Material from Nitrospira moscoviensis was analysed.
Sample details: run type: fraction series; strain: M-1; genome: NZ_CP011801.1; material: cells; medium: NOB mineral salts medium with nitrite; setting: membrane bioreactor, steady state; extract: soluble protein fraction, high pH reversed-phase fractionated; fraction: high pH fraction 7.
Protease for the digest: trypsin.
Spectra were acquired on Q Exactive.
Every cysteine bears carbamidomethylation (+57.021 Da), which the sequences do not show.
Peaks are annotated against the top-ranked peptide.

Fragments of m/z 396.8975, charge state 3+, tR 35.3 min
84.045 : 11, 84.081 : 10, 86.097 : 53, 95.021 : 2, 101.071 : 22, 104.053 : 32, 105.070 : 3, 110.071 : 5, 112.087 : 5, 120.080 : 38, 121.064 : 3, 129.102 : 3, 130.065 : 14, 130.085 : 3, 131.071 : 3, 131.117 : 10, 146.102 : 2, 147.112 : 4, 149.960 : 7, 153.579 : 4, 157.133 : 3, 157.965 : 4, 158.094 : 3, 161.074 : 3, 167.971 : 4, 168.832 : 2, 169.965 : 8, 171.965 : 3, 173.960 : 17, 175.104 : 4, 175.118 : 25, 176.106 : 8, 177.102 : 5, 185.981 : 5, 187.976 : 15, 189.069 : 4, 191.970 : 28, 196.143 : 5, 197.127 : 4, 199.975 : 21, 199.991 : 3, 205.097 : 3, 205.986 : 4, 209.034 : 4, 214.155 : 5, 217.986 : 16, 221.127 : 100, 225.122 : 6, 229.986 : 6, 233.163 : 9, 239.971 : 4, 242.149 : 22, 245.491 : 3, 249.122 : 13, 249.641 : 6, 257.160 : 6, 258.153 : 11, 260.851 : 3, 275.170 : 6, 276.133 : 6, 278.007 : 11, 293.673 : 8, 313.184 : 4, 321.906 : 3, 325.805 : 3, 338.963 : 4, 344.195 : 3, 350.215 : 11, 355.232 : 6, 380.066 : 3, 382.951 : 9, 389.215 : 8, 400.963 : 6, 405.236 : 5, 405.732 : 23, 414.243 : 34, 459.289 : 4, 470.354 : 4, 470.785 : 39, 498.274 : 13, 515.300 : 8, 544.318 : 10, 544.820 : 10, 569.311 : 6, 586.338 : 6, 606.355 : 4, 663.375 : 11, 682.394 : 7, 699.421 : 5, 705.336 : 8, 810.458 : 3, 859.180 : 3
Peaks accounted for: 175.118 is y1 +R; 515.300 is y4 +PSR; 258.153 is y4++; 586.338 is y5 +A; 293.673 is y5++; 699.421 is y6 +L; 350.215 is y6++; 414.243 is y7++ +Q; 470.785 is y8++ +I; 544.318 is y9++ +F; 249.122 is b2 +TF; 498.274 is y4-NH3; 249.641 is y4-NH3++; 569.311 is y5-NH3; 682.394 is y6-NH3; 810.458 is y7-NH3; 405.236 is y7-H2O++; 405.732 is y7-NH3++; 344.195 is b3-H2O; 221.127 is a2; 214.155 is int IQ-CO; 242.149 is int IQ; 313.184 is int QLA; 355.232 is int IQL; 389.215 is int FIQ; 84.045 is imm. Q-NH3; 86.097 is imm. L/I; 101.071 is imm. Q; 112.087 is imm. R-NH3; 120.080 is imm. F; 544.820 is y9++ iso1
Shortlist:
1. TFIQLAPSRR (almost certain, 99%)
Modified residues: none
Elemental formula: C53H89N17O14
Calculated monoisotopic mass: 1187.6775 Da
Mass error: -5.7 ppm
Share of listed intensity explained: 56%
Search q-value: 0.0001
Precursor neutral mass: 1187.671 Da